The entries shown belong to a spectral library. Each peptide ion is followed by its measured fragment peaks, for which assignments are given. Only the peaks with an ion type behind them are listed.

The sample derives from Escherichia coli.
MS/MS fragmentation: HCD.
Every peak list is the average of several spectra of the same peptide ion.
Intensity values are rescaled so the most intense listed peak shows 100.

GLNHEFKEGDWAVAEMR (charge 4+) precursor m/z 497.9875
1127.511/5 <b10>
1109.501/4 <b10-H2O>
826.421/6 <b7>
698.326/16 <b6>
692.819/8 <b12^2>
684.310/4 <b12-NH3^2>
683.813/3 <b12-H2O^2>
676.345/5 <y6>
657.300/8 <b11^2>
648.295/4 <b11-H2O^2>
605.308/46 <y5>
564.260/13 <b10^2>
551.258/15 <b5>
523.264/3 <a5>
506.747/4 <b9^2>
506.240/100 <y4>
435.202/29 <y3>
422.215/5 <b4>
417.191/4 <y3-H2O>
394.220/6 <a4>
306.160/51 <y2>
303.157/3 <y5^2>
289.133/11 <y2-NH3>
253.623/3 <y4^2>
252.109/4 <internal-NH>
201.087/7 <internal-AE>
175.119/29 <y1>
173.092/9 <internal-AE-CO>
159.092/35 <immonium W>
158.093/8 <y1-NH3>
143.118/22 <a2>
Match confidence: almost certain, 99%